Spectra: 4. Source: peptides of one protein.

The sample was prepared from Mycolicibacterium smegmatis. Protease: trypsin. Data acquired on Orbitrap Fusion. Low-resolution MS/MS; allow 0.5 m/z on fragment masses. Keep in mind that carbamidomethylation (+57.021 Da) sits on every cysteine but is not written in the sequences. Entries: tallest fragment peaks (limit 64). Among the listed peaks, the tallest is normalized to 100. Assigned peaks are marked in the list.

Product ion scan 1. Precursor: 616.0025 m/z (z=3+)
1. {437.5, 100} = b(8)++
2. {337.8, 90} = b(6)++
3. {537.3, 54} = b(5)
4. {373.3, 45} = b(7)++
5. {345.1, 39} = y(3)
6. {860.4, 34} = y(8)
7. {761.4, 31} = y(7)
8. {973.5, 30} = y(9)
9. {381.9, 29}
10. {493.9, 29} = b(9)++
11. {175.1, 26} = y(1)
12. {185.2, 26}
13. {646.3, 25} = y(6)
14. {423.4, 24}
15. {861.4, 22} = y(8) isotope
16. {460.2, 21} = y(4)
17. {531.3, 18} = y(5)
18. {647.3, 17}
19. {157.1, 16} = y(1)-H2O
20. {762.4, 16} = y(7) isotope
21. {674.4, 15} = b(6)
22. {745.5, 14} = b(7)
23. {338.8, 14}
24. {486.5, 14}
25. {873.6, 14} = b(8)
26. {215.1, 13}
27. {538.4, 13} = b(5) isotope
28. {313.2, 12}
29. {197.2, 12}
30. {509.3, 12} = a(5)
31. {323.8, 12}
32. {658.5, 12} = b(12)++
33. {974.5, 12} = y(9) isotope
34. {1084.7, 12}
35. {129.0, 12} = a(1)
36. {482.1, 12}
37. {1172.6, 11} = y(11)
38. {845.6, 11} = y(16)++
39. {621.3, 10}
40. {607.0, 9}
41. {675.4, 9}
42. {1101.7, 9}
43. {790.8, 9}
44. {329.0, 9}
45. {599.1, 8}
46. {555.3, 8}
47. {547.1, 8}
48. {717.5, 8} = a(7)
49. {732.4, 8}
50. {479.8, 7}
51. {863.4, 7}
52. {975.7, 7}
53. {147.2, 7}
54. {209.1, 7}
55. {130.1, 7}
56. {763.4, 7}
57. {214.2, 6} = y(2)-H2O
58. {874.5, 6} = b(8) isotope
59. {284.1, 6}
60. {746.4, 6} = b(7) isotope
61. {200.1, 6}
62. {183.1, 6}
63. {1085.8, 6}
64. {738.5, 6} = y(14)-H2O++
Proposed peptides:
- RPVIAHAQLVDDADLGR [firm, 99%]

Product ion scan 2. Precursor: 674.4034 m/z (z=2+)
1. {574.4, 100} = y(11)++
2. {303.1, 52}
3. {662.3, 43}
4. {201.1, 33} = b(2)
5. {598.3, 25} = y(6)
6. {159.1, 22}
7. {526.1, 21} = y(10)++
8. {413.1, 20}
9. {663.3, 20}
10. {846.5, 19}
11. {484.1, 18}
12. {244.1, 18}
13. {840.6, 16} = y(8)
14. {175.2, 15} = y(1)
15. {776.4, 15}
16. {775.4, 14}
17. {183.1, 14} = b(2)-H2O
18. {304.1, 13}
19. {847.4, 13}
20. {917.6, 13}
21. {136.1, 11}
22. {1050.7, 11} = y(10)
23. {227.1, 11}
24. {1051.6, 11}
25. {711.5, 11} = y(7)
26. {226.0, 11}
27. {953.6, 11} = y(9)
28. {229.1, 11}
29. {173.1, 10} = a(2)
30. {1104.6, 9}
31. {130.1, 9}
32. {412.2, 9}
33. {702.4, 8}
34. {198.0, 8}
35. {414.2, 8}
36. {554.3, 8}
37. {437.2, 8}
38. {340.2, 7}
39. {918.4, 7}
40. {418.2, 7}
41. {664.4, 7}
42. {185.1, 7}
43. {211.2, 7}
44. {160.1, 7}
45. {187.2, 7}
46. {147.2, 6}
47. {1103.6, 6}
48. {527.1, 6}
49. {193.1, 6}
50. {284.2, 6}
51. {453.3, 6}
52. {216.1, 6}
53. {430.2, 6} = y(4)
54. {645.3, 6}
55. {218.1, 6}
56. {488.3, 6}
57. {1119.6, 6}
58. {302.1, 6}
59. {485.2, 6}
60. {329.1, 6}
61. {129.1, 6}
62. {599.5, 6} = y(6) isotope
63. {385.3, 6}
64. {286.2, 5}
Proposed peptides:
- TVPPLELPAVGVR [firm, 99%]

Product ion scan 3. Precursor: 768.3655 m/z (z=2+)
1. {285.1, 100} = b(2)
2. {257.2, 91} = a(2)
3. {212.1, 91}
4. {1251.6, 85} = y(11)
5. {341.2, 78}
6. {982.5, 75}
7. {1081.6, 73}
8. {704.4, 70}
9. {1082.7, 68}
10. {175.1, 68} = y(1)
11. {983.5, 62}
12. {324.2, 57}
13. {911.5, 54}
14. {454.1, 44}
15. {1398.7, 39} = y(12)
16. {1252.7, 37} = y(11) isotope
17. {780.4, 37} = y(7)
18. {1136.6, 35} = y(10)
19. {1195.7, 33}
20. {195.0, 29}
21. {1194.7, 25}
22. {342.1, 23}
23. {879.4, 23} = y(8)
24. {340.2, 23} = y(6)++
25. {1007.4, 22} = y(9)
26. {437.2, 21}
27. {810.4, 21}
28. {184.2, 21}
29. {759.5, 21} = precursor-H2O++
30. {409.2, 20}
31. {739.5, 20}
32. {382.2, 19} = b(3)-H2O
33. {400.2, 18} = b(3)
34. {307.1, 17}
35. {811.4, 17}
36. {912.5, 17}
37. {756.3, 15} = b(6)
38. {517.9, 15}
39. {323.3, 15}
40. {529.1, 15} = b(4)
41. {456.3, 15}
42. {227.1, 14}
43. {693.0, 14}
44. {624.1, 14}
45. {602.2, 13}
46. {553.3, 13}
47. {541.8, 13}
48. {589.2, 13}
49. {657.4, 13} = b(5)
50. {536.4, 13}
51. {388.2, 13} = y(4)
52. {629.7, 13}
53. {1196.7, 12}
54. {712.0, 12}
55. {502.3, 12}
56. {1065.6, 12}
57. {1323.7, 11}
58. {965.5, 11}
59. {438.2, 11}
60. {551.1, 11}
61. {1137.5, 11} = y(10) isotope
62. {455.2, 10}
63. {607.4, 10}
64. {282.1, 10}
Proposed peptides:
- HFDEQVTQYAAAR [firm, 99%]

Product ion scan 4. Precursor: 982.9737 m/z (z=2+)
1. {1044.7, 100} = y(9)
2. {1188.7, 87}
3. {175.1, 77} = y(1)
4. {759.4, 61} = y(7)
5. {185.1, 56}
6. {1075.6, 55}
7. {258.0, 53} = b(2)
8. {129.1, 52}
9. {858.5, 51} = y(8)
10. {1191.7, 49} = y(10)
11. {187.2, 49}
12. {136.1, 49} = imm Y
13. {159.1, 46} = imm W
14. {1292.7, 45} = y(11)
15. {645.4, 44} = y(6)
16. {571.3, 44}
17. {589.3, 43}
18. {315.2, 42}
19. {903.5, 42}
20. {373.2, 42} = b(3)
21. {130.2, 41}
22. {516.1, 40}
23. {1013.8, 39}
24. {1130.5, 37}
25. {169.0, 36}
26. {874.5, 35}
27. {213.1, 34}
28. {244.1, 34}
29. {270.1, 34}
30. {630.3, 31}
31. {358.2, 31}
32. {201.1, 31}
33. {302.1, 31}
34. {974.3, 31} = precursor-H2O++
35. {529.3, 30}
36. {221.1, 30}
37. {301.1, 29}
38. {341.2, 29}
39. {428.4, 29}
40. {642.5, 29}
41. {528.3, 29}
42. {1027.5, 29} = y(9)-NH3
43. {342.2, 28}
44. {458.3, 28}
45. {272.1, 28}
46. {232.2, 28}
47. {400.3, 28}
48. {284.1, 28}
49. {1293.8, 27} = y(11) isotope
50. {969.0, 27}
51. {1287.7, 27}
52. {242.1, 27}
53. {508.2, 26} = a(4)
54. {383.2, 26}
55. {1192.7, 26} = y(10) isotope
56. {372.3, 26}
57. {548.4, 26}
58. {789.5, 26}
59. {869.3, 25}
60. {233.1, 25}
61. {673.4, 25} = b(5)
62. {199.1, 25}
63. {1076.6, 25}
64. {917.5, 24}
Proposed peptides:
- AWDYHTFWVNSAALQR [firm, 99%]

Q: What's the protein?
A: Amidohydrolase family protein (MSMEG_0445, A0QPM0).

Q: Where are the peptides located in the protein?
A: AWDYHTFWVNSAALQR (144-159), HFDEQVTQYAAAR (262-274), RPVIAHAQLVDDADLGR (370-386), TVPPLELPAVGVR (519-531).

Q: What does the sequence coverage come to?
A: 59 out of 545 residues (11%).